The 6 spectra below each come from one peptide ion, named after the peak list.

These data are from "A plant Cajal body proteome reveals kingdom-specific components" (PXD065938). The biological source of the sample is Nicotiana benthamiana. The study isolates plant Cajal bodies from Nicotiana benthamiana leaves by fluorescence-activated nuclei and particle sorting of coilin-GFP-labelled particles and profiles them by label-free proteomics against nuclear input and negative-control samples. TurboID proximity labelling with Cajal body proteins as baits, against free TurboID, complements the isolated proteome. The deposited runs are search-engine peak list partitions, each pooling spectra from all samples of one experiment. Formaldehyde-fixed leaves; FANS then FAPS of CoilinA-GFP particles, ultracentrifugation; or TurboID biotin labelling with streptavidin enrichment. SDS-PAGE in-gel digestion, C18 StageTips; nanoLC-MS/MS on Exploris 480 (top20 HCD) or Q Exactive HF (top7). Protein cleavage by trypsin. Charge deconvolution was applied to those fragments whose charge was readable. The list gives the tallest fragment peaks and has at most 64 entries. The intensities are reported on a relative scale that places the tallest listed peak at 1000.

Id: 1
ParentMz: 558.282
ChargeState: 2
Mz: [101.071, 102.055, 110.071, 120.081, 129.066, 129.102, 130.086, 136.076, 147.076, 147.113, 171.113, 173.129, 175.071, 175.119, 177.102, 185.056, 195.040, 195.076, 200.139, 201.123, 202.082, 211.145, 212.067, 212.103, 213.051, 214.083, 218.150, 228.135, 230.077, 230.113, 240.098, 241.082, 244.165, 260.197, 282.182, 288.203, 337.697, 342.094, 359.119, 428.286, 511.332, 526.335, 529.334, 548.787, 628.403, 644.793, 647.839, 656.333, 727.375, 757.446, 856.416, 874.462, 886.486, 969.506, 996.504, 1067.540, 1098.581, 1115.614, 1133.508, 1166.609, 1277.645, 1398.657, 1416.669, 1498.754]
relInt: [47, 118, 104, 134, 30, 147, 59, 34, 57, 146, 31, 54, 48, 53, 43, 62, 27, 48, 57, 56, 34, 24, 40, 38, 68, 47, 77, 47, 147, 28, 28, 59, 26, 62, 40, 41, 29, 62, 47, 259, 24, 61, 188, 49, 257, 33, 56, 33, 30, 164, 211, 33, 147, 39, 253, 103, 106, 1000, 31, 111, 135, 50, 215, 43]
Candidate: DNEEVTPIAK
Conf.: almost certain
Runners-up: none close
Modified residues: none; Neutral mass: 1114.549 Da
Ions assigned:
102.055,Imm-E
129.102,y1-H2O+
130.086,y1-NH3+
147.113,y1+
200.139,y2-H2O+
201.123,y2-NH3+
202.082,a2+
212.067,b2-H2O+
213.051,b2-NH3+
218.150,y2+
230.077,b2+
282.182,internal PIA
342.094,b3-NH3+
359.119,b3+
428.286,y4+
529.334,y5+
628.403,y6+
757.446,y7+
886.486,y8+

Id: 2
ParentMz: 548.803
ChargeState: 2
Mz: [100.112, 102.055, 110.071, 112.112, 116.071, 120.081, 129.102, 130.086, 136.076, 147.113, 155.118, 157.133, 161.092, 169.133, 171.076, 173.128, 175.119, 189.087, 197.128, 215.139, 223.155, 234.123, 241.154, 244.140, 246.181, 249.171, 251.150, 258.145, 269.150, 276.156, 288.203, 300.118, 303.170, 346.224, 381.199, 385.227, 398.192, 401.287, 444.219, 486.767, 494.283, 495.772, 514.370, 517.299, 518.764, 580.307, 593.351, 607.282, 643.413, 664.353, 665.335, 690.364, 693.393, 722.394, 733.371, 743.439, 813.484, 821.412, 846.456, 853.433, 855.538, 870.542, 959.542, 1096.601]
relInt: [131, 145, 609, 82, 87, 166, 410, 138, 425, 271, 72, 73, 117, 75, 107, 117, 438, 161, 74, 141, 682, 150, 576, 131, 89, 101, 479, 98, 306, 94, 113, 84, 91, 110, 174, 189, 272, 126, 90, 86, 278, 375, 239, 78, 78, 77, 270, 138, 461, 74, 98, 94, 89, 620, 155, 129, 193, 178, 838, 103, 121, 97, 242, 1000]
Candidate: HILSELQEK
Conf.: almost certain
Runners-up: none close
Modified residues: none; Neutral mass: 1095.591 Da
Ions assigned:
102.055,Imm-E
110.071,Imm-H
129.102,y1-H2O+
130.086,y1-NH3+
147.113,y1+
223.155,a2+
251.150,b2+
258.145,y2-H2O+
276.156,y2+
346.224,b3-H2O+
517.299,y4+
580.307,b5+
693.393,b6+
733.371,y6+
846.456,y7+
959.542,y8+
1096.601,prec+

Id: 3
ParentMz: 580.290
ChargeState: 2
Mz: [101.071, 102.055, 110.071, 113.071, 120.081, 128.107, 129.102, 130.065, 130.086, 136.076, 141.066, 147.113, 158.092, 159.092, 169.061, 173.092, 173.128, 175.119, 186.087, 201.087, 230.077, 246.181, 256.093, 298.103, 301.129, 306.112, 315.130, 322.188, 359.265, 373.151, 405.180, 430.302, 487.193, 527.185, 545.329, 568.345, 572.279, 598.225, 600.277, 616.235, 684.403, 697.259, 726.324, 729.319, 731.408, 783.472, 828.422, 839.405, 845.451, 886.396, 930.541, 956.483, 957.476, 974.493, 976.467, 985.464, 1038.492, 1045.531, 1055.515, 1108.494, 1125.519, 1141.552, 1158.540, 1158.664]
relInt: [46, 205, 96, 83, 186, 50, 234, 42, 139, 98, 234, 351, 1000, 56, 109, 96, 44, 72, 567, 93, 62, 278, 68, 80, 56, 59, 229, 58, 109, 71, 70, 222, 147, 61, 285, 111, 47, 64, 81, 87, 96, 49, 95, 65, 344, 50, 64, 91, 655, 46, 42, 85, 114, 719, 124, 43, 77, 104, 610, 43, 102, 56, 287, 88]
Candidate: NAENWDAIVK
Conf.: almost certain
Runners-up: none close
Modified residues: none; Neutral mass: 1158.565 Da
Ions assigned:
102.055,Imm-E
129.102,y1-H2O+
130.086,y1-NH3+
147.113,y1+
158.092,a2+
159.092,Imm-W
169.061,b2-NH3+
173.092,internal AE-CO
186.087,b2+
201.087,internal AE
246.181,y2+
298.103,b3-NH3+
301.129,internal NW
315.130,b3+
359.265,y3+
373.151,internal WDA
430.302,y4+
487.193,internal NWDA
545.329,y5+
598.225,b5-NH3+
731.408,y6+
828.422,y7-NH3+
845.451,y7+
956.483,y8-H2O+
957.476,y8-NH3+
974.493,y8+
1045.531,y9+

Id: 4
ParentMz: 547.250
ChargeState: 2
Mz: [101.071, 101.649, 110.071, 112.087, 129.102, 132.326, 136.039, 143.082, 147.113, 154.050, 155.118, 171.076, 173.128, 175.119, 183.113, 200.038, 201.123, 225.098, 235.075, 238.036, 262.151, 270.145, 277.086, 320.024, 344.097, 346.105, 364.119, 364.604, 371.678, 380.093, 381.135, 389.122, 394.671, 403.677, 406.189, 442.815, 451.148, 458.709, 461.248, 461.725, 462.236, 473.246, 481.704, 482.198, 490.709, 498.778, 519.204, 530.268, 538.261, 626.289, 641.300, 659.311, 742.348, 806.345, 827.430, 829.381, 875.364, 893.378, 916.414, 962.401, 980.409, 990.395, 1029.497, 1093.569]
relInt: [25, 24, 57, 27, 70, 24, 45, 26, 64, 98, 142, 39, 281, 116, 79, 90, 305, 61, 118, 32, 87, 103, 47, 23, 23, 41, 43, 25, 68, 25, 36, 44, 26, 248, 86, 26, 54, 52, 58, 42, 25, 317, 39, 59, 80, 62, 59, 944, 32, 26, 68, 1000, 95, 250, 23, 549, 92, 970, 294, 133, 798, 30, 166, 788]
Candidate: ISSM[Oxidation]EGPNSR
Conf.: almost certain
Runners-up: none close
Modified residues: oxidation on M4; Neutral mass: 1092.485 Da
Ions assigned:
112.087,Imm-R-NH3
173.128,a2+
175.119,y1+
183.113,b2-H2O+
201.123,b2+
235.075,internal SM[Oxidation]
262.151,y2+
270.145,b3-H2O+
277.086,internal M[Oxidation]E
346.105,internal SM[Oxidation]E-H2O
364.119,internal SM[Oxidation]E
371.678,y7-CH4SO++
394.671,y7-H2O++
403.677,y7++
451.148,internal SSM[Oxidation]E
458.709,y9-CH4SO++
473.246,y4+
481.704,y9-H2O++
482.198,y9-NH3++
490.709,y9++
530.268,y5+
641.300,y6-H2O+
659.311,y6+
742.348,y7-CH4SO+
806.345,y7+
829.381,y8-CH4SO+
875.364,y8-H2O+
893.378,y8+
916.414,y9-CH4SO+
962.401,y9-H2O+
980.409,y9+

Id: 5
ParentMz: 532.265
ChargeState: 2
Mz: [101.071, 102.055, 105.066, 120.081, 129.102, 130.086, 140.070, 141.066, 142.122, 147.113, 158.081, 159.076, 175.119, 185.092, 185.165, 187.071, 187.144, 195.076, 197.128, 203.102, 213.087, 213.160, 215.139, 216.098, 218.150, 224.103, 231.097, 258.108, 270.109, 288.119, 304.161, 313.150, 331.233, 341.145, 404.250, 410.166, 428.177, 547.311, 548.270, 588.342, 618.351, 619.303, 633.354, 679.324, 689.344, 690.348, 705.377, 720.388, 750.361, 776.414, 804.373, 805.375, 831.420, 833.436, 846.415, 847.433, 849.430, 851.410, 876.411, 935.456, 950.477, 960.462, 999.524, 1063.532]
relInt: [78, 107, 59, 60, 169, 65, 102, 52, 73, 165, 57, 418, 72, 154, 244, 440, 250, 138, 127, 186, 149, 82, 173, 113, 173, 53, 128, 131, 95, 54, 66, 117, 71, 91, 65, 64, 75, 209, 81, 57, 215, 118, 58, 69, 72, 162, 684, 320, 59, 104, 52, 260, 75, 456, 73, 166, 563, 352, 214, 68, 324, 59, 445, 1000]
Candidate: ETGASASEIAK
Conf.: almost certain
Runners-up: none close
Modified residues: none; Neutral mass: 1062.515 Da
Ions assigned:
102.055,a1+
129.102,y1-H2O+
130.086,y1-NH3+
147.113,y1+
203.102,a2+
213.087,b2-H2O+
216.098,internal GAS
218.150,y2+
231.097,b2+
270.109,b3-H2O+
288.119,b3+
331.233,y3+
341.145,b4-H2O+
428.177,b5-H2O+
547.311,y5+
618.351,y6+
705.377,y7+
776.414,y8+
833.436,y9+
1063.532,prec+

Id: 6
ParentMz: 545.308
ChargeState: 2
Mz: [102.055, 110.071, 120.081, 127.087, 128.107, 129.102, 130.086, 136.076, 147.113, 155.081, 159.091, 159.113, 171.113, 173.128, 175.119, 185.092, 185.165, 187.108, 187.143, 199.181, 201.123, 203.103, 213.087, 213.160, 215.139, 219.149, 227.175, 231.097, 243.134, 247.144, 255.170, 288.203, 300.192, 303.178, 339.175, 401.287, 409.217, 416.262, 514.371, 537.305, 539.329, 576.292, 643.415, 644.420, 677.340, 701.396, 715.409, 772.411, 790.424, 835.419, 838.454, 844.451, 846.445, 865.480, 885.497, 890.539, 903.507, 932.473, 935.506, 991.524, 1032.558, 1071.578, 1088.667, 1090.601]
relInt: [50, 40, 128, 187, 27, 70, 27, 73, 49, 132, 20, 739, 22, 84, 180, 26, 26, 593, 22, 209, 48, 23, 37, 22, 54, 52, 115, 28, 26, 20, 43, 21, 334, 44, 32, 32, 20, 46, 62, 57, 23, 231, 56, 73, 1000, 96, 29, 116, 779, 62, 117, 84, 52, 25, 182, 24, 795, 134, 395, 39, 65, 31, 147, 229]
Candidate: SVLLTC[Carbamidomethyl]IQR
Conf.: almost certain
Runners-up: none close
Modified residues: carbamidomethylation on C6; Neutral mass: 1088.601 Da
Ions assigned:
159.113,a2+
175.119,y1+
185.165,internal VL-CO
187.108,b2+
187.143,internal LT-CO
199.181,internal LL-CO
213.160,internal VL
215.139,internal LT
227.175,internal LL
300.192,b3+
303.178,y2+
339.175,y5++
416.262,y3+
576.292,y4+
677.340,y5+
772.411,y6-H2O+
790.424,y6+
885.497,y7-H2O+
903.507,y7+